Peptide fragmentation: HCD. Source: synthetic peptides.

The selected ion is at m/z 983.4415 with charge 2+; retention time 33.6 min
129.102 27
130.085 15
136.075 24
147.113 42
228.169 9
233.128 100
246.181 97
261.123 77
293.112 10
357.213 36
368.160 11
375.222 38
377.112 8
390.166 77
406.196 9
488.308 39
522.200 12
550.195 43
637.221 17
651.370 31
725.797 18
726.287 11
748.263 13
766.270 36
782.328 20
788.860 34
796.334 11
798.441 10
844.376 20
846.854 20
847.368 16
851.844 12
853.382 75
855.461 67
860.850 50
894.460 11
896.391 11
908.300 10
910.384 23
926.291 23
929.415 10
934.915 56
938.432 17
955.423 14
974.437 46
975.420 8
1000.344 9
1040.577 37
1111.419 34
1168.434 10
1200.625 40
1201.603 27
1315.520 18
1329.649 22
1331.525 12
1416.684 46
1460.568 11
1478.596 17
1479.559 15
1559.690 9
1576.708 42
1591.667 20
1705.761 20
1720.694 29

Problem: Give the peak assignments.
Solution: a2 at 233.13; y2 at 246.18; b2 at 261.12; b3 at 390.17; y14++ at 853.38; y7 at 855.46; y15++ at 934.92; b14++ at 860.85; prec-H2O++ at 974.44; y12 at 1416.68; b4 at 550.20; y1 at 147.11; y13 at 1576.71; y4 at 488.31; y3 at 375.22; y9 at 1040.58; b6 at 766.27; y3-H2O at 357.21; y13++ at 788.86; b9 at 1111.42; y5 at 651.37; b14 at 1720.69; y1-H2O at 129.10; imm Y at 136.08; b15++ at 910.38; b7 at 926.29; y11 at 1329.65; b13 at 1591.67; y14 at 1705.76; y14-H2O++ at 844.38; b11 at 1315.52; b5 at 637.22; y1-NH3 at 130.09; b6-H2O at 748.26; a4 at 522.20; b14-H2O++ at 851.84; internal GFY at 368.16; b13++ at 796.33; b12-H2O at 1460.57; b10 at 1168.43; internal YE at 293.11; y6 at 798.44; b7-H2O at 908.30; y2-H2O at 228.17; y13-NH3 at 1559.69; internal YLE at 406.20; internal EC(cam)S at 377.11

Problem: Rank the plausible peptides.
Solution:
* PYEC(cam)SEC(cam)GKGFYLEVK - 99%

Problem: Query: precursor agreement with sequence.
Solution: The theoretical value, m/z 983.4397, yields a relative error of +1.8 ppm.

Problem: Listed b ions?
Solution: b2, b3, b4, b5, b6, b7, b9, b10, b11, b13, b14 and b15.